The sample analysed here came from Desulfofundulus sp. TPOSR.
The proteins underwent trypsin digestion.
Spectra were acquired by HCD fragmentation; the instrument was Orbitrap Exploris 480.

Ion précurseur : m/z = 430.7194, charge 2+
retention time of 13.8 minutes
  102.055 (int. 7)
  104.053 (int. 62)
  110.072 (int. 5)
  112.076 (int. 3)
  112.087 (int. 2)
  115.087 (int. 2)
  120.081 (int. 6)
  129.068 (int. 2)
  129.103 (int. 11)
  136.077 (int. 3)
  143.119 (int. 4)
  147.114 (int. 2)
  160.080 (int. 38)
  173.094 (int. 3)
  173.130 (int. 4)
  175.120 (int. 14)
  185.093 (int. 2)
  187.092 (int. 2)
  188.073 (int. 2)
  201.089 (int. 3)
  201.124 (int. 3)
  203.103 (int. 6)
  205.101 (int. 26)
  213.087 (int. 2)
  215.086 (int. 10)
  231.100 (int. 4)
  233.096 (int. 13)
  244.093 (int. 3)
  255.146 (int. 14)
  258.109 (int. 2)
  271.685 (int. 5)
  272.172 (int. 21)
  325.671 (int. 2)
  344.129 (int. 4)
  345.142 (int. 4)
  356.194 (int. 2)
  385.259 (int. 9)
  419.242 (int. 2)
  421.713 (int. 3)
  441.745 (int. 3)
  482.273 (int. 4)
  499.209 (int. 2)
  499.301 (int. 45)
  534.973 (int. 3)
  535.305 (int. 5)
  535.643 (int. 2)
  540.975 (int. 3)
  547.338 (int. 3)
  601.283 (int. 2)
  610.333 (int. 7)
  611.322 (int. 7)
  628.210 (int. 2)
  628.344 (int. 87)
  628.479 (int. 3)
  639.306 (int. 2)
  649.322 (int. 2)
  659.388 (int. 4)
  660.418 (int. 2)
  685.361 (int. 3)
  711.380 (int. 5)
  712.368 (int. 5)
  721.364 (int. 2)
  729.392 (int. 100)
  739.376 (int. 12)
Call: MTENLPR
Est. probability: 0.99
Next best: none found
Precursor mass error: +2.4 ppm
Stretches of unproven order: none
Peaks accounted for:
  102.055 (int. 7) imm E
  104.053 (int. 62) imm M
  110.072 (int. 5) ?
  112.076 (int. 3) ?
  112.087 (int. 2) imm R-17
  115.087 (int. 2) ?
  120.081 (int. 6) ?
  129.068 (int. 2) ?
  129.103 (int. 11) ?
  136.077 (int. 3) ?
  143.119 (int. 4) ?
  147.114 (int. 2) ?
  160.080 (int. 38) ?
  173.094 (int. 3) ?
  173.130 (int. 4) ?
  175.120 (int. 14) y1
  185.093 (int. 2) ?
  187.092 (int. 2) ?
  188.073 (int. 2) ?
  201.089 (int. 3) ?
  201.124 (int. 3) ?
  203.103 (int. 6) TE-28 internal
  205.101 (int. 26) a2
  213.087 (int. 2) TE-18 internal
  215.086 (int. 10) b2-18
  231.100 (int. 4) TE internal
  233.096 (int. 13) b2
  244.093 (int. 3) EN internal
  255.146 (int. 14) y2-17
  258.109 (int. 2) ?
  271.685 (int. 5) ?
  272.172 (int. 21) y2
  325.671 (int. 2) ?
  344.129 (int. 4) b3-18
  345.142 (int. 4) TEN internal
  356.194 (int. 2) y6-18(2+)
  385.259 (int. 9) y3
  419.242 (int. 2) ?
  421.713 (int. 3) precursor-18(2+)
  441.745 (int. 3) ?
  482.273 (int. 4) y4-17
  499.209 (int. 2) ?
  499.301 (int. 45) y4
  534.973 (int. 3) ?
  535.305 (int. 5) ?
  535.643 (int. 2) ?
  540.975 (int. 3) ?
  547.338 (int. 3) ?
  601.283 (int. 2) ?
  610.333 (int. 7) y5-18
  611.322 (int. 7) y5-17
  628.210 (int. 2) ?
  628.344 (int. 87) y5
  628.479 (int. 3) ?
  639.306 (int. 2) ?
  649.322 (int. 2) ?
  659.388 (int. 4) ?
  660.418 (int. 2) ?
  685.361 (int. 3) ?
  711.380 (int. 5) y6-18
  712.368 (int. 5) y6-17
  721.364 (int. 2) ?
  729.392 (int. 100) y6
  739.376 (int. 12) ?